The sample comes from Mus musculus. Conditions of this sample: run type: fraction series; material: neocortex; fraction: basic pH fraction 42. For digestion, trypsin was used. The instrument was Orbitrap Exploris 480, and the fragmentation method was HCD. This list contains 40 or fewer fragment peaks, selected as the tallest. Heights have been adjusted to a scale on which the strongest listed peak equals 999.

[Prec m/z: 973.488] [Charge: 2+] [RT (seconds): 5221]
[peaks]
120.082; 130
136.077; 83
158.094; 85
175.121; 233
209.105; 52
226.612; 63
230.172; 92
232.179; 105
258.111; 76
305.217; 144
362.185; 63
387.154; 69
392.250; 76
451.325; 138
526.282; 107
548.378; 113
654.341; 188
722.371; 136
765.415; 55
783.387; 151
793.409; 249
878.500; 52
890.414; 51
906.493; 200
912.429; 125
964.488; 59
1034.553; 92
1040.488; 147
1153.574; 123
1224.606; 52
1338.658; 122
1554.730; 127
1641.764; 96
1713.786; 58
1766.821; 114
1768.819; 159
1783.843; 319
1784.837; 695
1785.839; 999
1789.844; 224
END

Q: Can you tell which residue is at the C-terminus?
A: It is arginine (R).

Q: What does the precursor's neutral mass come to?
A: By the relation M = (m/z − 1.00728) × 2, M is 1944.961 Da.

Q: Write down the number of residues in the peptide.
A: 14 residues.

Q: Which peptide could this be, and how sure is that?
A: [TMTpro]-SSENAIQEEQFFGR - near certain

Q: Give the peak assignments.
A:
120.08	immonium F
158.09	y1-NH3
175.12	y1
305.22	intact tag
362.19	y3-NH3
387.15	int(QEE)
392.25	b1
526.28	y4
654.34	y5
722.37	b4
765.42	a5
783.39	y6
793.41	b5
878.50	a6
906.49	b6
912.43	y7
964.49	parent-H2O++
1034.55	b7
1040.49	y8
1153.57	y9
1224.61	y10
1338.66	y11
1554.73	y13

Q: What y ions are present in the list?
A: y1, y4, y5, y6, y7, y8, y9, y10, y11 and y13.